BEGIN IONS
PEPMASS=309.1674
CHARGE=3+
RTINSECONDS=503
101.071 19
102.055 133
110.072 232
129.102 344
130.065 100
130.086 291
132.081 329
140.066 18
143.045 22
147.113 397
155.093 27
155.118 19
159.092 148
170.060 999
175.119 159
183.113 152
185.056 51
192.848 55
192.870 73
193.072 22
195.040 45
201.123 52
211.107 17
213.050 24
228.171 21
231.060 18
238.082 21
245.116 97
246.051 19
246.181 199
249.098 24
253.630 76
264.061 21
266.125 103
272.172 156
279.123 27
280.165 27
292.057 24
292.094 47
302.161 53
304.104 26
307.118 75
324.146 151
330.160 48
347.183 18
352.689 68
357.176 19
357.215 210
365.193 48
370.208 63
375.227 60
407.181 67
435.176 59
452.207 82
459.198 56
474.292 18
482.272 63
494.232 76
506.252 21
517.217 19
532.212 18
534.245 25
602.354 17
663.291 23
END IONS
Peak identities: 147.113 is y1; 246.181 is y2; 375.227 is y3; 474.292 is y4; 602.354 is y5; 370.208 is y6 2+; 324.146 is b2; 452.207 is b3; 129.102 is y1-H2O; 130.086 is y1-NH3; 228.171 is y2-H2O; 357.215 is y3-H2O; 435.176 is b3-NH3; 534.245 is b4-NH3; 663.291 is b5-NH3; 357.176 is QVE internal; 365.193 is HQV internal; 494.232 is HQVE internal; 101.071 is imm(Q); 102.055 is imm(E); 110.072 is imm(H); 159.092 is imm(W)
Suggested sequence: WHQVEVK
Match confidence: firm, 99%
Mods: none | Monoisotopic mass: 924.4818 Da | Error: -1.5 ppm | Cleavages seen: 6 of 6 | Organism: Homo sapiens | Neutral mass: 924.480 Da

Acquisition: The sample material stems from Homo sapiens. Sample conditions: material: serum. Digested with trypsin. The technique used to fragment the peptides was HCD.